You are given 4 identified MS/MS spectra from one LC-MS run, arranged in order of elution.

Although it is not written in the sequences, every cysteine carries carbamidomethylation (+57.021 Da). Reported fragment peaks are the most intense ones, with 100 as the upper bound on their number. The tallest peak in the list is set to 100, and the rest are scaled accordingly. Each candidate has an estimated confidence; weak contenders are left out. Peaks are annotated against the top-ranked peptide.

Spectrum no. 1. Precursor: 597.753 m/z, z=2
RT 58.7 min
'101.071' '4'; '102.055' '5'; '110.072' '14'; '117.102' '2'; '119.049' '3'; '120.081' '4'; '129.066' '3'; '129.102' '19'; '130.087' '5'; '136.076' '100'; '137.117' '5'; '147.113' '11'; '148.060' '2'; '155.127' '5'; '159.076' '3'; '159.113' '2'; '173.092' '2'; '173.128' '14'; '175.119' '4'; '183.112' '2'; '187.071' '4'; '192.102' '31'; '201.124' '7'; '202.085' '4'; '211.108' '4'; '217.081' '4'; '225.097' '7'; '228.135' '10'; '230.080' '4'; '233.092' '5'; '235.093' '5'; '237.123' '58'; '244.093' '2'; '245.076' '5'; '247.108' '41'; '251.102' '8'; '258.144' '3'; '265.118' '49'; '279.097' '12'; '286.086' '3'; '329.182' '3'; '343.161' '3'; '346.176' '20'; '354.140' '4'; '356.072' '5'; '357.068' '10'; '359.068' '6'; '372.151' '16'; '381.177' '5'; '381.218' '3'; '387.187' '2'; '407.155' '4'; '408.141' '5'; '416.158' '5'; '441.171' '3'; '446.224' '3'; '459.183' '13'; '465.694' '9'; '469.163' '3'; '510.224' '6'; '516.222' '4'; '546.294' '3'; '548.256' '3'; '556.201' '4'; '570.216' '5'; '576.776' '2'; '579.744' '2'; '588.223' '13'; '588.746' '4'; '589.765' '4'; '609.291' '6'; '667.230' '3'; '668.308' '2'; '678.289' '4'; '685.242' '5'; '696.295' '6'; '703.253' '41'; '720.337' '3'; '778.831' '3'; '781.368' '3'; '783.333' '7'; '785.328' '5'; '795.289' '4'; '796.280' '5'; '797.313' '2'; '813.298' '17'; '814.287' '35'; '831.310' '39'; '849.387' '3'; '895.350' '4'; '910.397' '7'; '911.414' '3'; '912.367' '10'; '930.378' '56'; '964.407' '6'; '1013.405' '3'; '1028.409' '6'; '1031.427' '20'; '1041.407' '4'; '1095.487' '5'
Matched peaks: 101.071 [imm Q] | 102.055 [imm E] | 110.072 [imm H] | 136.076 [imm Y] | 148.060 [y1+] | 173.128 [internal-TV-CO] | 183.112 [internal-TV-H2O] | 201.124 [internal-TV] | 217.081 [y2-H2O+] | 225.097 [internal-SH] | 228.135 [internal-VQ] | 235.093 [y2+] | 237.123 [a2+] | 244.093 [internal-QD] | 245.076 [internal-DE] | 247.108 [b2-H2O+] | 265.118 [b2+] | 329.182 [internal-TVQ] | 343.161 [internal-VQD] | 346.176 [b3-H2O+] | 354.140 [y3-H2O+] | 372.151 [y3+] | 407.155 [y7-H2O++] | 416.158 [y7++] | 441.171 [y4-H2O+] | 459.183 [y4+] | 465.694 [y8++] | 516.222 [y9++] | 570.216 [y5-H2O+] | 588.223 [y5+] | 588.746 [p-H2O++] | 685.242 [y6-H2O+] | 703.253 [y6+] | 813.298 [y7-H2O+] | 814.287 [y7-NH3+] | 831.310 [y7+] | 912.367 [y8-H2O+] | 930.378 [y8+] | 1031.427 [y9+]
Potential peptides:
#1 YTVQDESHSE - 99%

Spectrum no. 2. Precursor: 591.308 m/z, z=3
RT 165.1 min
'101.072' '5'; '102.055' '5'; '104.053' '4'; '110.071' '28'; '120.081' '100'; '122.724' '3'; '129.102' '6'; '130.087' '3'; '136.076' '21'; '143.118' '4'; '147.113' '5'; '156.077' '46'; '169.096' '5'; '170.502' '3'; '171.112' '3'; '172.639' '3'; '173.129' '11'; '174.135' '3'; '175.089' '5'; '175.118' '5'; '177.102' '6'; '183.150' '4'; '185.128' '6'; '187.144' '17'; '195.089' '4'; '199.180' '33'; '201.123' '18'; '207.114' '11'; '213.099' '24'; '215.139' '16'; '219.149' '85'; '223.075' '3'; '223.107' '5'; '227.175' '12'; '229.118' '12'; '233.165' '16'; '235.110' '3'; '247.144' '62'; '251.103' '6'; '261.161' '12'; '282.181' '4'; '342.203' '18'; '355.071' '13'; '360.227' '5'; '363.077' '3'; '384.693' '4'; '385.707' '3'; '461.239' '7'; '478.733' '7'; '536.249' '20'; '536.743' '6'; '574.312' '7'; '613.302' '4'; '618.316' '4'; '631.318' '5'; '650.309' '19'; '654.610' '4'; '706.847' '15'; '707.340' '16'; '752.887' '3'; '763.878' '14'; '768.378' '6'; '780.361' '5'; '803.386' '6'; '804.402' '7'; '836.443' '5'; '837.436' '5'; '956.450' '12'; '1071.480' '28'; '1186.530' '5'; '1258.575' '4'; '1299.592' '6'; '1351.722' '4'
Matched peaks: 110.071 [imm H] | 120.081 [imm F] | 143.118 [internal-LG-CO] | 156.077 [y1+] | 171.112 [internal-LG] | 195.089 [y2-H2O+] | 199.180 [internal-LI-CO] | 201.123 [internal-ID-CO] | 213.099 [y2+] | 219.149 [a2+] | 227.175 [internal-LI] | 229.118 [internal-ID] | 233.165 [internal-FL-CO] | 247.144 [b2+] | 261.161 [internal-FL] | 342.203 [internal-LID] | 360.227 [b3+] | 384.693 [y7++] | 478.733 [y9++] | 536.249 [y10++] | 613.302 [y6-H2O+] | 631.318 [y6+] | 650.309 [y12++] | 706.847 [y13++] | 768.378 [y7+] | 956.450 [y9+] | 1071.480 [y10+] | 1299.592 [y12+]
Potential peptides:
#1 VFLIDLN(deam)STHGTFLGH - 99%

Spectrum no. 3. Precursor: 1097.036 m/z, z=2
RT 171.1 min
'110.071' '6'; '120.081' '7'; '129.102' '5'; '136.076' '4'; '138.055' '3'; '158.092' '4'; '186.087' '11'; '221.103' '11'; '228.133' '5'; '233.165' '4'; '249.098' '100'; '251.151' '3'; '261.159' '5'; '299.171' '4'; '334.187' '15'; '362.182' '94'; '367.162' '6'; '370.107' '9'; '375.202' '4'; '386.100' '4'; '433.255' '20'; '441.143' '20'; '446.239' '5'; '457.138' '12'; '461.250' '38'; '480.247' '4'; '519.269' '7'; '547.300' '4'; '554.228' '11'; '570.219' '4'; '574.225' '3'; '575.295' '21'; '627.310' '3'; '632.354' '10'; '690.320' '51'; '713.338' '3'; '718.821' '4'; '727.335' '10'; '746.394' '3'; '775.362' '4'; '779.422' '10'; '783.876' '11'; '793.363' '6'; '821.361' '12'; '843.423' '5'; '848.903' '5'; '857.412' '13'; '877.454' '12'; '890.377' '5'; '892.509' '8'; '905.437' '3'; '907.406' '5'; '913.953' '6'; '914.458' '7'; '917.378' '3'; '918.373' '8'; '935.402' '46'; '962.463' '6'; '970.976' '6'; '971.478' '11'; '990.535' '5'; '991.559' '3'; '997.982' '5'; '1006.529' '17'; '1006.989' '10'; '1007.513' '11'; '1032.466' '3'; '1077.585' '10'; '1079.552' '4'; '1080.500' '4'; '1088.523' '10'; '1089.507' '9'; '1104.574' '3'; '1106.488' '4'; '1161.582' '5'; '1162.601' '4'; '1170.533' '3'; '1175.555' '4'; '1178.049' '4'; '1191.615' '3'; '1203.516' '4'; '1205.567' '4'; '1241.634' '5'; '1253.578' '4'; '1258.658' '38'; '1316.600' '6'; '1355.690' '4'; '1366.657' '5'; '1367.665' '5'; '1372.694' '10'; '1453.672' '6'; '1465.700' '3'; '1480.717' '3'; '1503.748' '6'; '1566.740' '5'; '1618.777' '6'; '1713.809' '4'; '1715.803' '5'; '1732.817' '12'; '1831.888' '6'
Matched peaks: 110.071 [imm H] | 120.081 [imm F] | 136.076 [imm Y] | 158.092 [internal-NA-CO] | 186.087 [internal-NA] | 221.103 [a2+] | 228.133 [internal-NL] | 233.165 [internal-LF-CO] | 249.098 [b2+] | 251.151 [internal-HI] | 261.159 [internal-LF] | 299.171 [internal-INA] | 334.187 [a3+] | 362.182 [b3+] | 367.162 [y3+] | 375.202 [internal-FIN] | 433.255 [a4+] | 446.239 [internal-FINA] | 461.250 [b4+] | 480.247 [y4+] | 519.269 [internal-PGNLH] | 547.300 [a5+] | 575.295 [b5+] | 627.310 [y5+] | 632.354 [internal-PGNLHL] | 690.320 [b6+] | 718.821 [b13-NH3++] | 727.335 [b13++] | 775.362 [b14-NH3++] | 783.876 [b14++] | 793.363 [a7+] | 821.361 [b7+] | 848.903 [b15-NH3++] | 857.412 [b15++] | 877.454 [y7+] | 905.437 [b16-NH3++] | 907.406 [a8+] | 913.953 [b16++] | 914.458 [b16++ isotope] | 917.378 [b8-H2O+] | 918.373 [b8-NH3+] | 935.402 [b8+] | 962.463 [b17-NH3++] | 970.976 [b17++] | 971.478 [b17++ isotope] | 990.535 [y8+] | 997.982 [b18-NH3++] | 1032.466 [b9+] | 1088.523 [p-NH3++] | 1104.574 [y9+] | 1203.516 [b11+] | 1241.634 [y11-NH3+] | 1258.658 [y11+] | 1316.600 [b12+] | 1355.690 [y12-NH3+] | 1372.694 [y12+] | 1453.672 [b13+] | 1503.748 [y13+] | 1566.740 [b14+] | 1618.777 [y14+] | 1713.809 [b15+] | 1715.803 [y15-NH3+] | 1732.817 [y15+] | 1831.888 [y16+]
Potential peptides:
#1 (pyro)-QHIVNDMNPGNLHLFINAY - 99%

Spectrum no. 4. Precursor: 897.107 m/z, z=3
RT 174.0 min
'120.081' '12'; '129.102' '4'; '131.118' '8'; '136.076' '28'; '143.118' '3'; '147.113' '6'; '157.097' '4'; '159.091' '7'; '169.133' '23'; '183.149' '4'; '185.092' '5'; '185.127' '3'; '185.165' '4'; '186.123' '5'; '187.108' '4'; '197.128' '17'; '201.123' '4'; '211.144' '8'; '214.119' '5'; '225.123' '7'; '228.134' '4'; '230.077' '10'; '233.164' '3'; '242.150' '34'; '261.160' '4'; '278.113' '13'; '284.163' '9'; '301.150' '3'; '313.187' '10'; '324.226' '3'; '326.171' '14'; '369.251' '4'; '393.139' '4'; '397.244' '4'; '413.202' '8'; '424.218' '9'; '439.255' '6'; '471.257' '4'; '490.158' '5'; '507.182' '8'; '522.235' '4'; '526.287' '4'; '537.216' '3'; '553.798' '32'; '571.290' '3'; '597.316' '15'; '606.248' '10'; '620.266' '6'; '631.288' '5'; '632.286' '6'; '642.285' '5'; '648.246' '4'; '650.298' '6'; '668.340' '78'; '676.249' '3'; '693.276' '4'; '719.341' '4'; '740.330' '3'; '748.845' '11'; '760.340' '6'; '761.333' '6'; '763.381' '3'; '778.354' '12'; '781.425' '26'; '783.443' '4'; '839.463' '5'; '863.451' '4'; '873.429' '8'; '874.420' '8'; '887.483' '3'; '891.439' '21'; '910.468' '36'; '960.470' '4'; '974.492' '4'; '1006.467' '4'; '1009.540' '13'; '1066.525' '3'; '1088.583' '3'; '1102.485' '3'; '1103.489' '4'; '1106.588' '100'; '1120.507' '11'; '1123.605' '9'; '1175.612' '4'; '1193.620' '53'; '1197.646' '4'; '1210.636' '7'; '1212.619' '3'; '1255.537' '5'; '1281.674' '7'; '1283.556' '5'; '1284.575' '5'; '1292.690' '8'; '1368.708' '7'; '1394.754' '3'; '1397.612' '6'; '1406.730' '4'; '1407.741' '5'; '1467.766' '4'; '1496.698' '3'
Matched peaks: 120.081 [imm F] | 129.102 [y1-H2O+] | 136.076 [imm Y] | 147.113 [y1+] | 157.097 [internal-SP-CO] | 169.133 [internal-PV-CO] | 183.149 [internal-LP-CO] | 185.092 [internal-SP] | 186.123 [internal-NV-CO] | 187.108 [internal-VS] | 197.128 [internal-PV] | 211.144 [internal-LP] | 214.119 [internal-NV] | 225.123 [b2-NH3+] | 230.077 [internal-N(deam)N] | 233.164 [internal-FI-CO] | 242.150 [b2+] | 261.160 [internal-FI] | 278.113 [internal-NY] | 284.163 [internal-VSP] | 301.150 [internal-NVS] | 313.187 [b3+] | 326.171 [internal-PVE] | 393.139 [internal-N(deam)NY] | 413.202 [internal-SPVE] | 424.218 [y4+] | 439.255 [internal-PVEL] | 471.257 [b5+] | 507.182 [internal-N(deam)NYN] | 522.235 [internal-TCFI] | 553.798 [y10++] | 571.290 [y5+] | 597.316 [y11++] | 631.288 [b6+] | 668.340 [y6+] | 760.340 [b7-H2O+] | 761.333 [b7-NH3+] | 778.354 [b7+] | 781.425 [y7+] | 873.429 [b8-H2O+] | 874.420 [b8-NH3+] | 891.439 [b8+] | 910.468 [y8+] | 1006.467 [b9+] | 1009.540 [y9+] | 1088.583 [y10-H2O+] | 1103.489 [b10-NH3+] | 1106.588 [y10+] | 1120.507 [b10+] | 1175.612 [y11-H2O+] | 1193.620 [y11+] | 1292.690 [y12+] | 1397.612 [b12+] | 1406.730 [y13+] | 1407.741 [y13+ isotope]
Potential peptides:
#1 LQAGTCFIN(deam)NYNVSPVELPFGGYK - 85%
#2 LQAGTCFINN(deam)YNVSPVELPFGGYK - 15%

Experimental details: Source organism: Homo sapiens. Sample details: material: prostate tissue, FFPE radical prostatectomy; extract: whole cell protein extract, FASP digest; method: super-SILAC spike-in, SAX fractionation, Q Exactive. Method used for fragmentation: HCD.